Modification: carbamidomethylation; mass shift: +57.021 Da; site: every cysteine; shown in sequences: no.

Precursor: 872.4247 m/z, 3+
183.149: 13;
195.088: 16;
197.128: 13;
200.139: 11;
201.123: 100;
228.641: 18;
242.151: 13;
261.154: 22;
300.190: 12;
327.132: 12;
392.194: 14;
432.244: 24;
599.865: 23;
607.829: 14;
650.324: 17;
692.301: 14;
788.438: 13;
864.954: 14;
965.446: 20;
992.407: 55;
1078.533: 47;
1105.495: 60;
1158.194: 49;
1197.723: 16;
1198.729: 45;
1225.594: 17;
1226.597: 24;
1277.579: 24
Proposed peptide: GHLDNISNNLFLTAINADNGEMNK
Chance of being right: 0.90
Molecular formula: C110H175N33O39S | Mass error: +2.9 ppm | Bonds covered: 11 of 23 | Source protein: Probable aconitate hydratase, mitochondrial (aco-2, P34455) | Position in protein: 602-625 | Protein's organism: Caenorhabditis elegans | Observed mass: 2614.252 Da | Order not fixed by the main ion series: G1-H2, L3-I6, S7-N9, T13-A14, N16-D18, N19-E21, N23-K24
Fragment assignments: {"201.123": "int(IS)", "1105.495": "y10", "992.407": "y9", "1078.533": "b10", "1277.579": "y12", "1226.597": "b11 isotope", "261.154": "y2", "965.446": "b9", "650.324": "b6", "1225.594": "b11", "195.088": "b2", "692.301": "y6", "392.194": "y3"}

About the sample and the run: The sample was prepared from Caenorhabditis elegans. The sample: material: whole animals, neuronal proteins labelled by TurboID; genotype: pan-neuronal pkc-1(A160E) gain of function; pan-neuronal TurboID; time: young adult; extract: streptavidin-enriched proteins, total peptides. The peptides result from digestion with trypsin. Fragment spectra were generated by HCD and measured on Q Exactive HF.